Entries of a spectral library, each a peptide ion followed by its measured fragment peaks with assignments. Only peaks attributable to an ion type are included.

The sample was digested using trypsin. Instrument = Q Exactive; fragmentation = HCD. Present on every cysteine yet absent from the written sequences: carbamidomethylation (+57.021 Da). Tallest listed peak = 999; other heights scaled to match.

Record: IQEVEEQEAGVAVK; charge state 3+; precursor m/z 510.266
101.071 363 immonium Q
102.055 999 immonium E
129.066 237 internal-AG
129.102 387 y1-H2O
130.086 251 y1-NH3
147.113 538 y1
201.087 90 internal-EA
201.122 135 internal-EV-CO
225.123 116 b2-NH3
228.135 352 internal-AGV
229.117 138 internal-EV
240.098 291 internal-QE-H2O
242.150 604 b2
246.181 428 y2
258.109 318 internal-QE
299.173 229 internal-AGVA
317.219 574 y3
339.166 109 internal-QEV-H2O
340.149 157 internal-EVE-H2O
357.177 180 internal-QEV
358.161 128 internal-EVE
371.193 826 b3
392.224 147 y8-H2O^2
416.289 126 y4
442.268 121 a4
470.262 429 b4
473.309 843 y5
486.219 136 internal-QEVE
544.346 928 y6
599.305 327 b5
655.378 122 y7-H2O
673.388 705 y7
728.347 160 b6
784.423 212 y8-NH3
801.445 101 y8
856.405 113 b7
Match confidence: high

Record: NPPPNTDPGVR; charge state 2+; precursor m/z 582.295
175.119 115 y1
184.108 294 a2
195.077 57 b2-NH3
195.112 31 internal-PP
212.103 134 b2
291.144 33 b3-H2O
292.130 79 b3-NH3
309.155 94 b3
411.233 34 y4-NH3
419.214 16 y8-H2O^2
419.705 11 y8-NH3^2
428.265 999 y4
467.742 11 y9-H2O^2
468.235 12 y9-NH3^2
476.747 610 y9^2
525.231 230 internal-PPNTD
543.286 15 y5
573.777 45 precursor-NH3^2
622.285 114 internal-PPPNTD
644.331 34 y6
719.294 16 b7-NH3
736.326 11 b7
855.434 327 y8
952.486 599 y9
Match confidence: high

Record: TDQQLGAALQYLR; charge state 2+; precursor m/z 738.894
101.071 183 immonium Q
136.076 772 immonium Y
175.120 244 y1
217.082 107 b2
345.142 207 b3
405.214 118 internal-LQY
473.198 134 b4
476.251 682 internal-ALQY
579.328 134 y4
692.413 149 y5
763.450 240 y6
834.486 177 y7
891.506 999 y8
1004.592 476 y9
1132.654 324 y10
Match confidence: high

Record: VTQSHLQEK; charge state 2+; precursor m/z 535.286
101.072 317 immonium Q
110.072 915 immonium H
129.103 444 y1-H2O
130.087 274 y1-NH3
147.113 571 y1
173.129 597 a2
183.113 142 b2-H2O
201.124 331 b2
258.145 189 y2-H2O
276.156 152 y2
311.173 112 b3-H2O
386.205 145 y3-H2O
404.216 185 y3
426.224 256 y7-H2O^2
426.717 386 y7-NH3^2
435.230 166 y7^2
476.748 167 y8-H2O^2
485.752 999 y8^2
517.306 274 y4
526.281 169 precursor-H2O^2
654.357 335 y5
741.388 907 y6
851.440 122 y7-H2O
852.422 384 y7-NH3
869.447 473 y7
970.495 336 y8
Match confidence: high

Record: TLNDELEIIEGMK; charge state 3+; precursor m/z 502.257
102.056 924 immonium E
129.103 879 y1-H2O
130.087 727 y1-NH3
147.113 717 y1
187.144 559 a2
197.127 191 b2-H2O
215.139 999 b2
278.155 196 y2
335.176 496 y3
444.206 194 b4
446.206 168 y4-H2O
464.219 551 y4
577.305 659 y5
690.390 229 y6
819.437 476 y7
Match confidence: high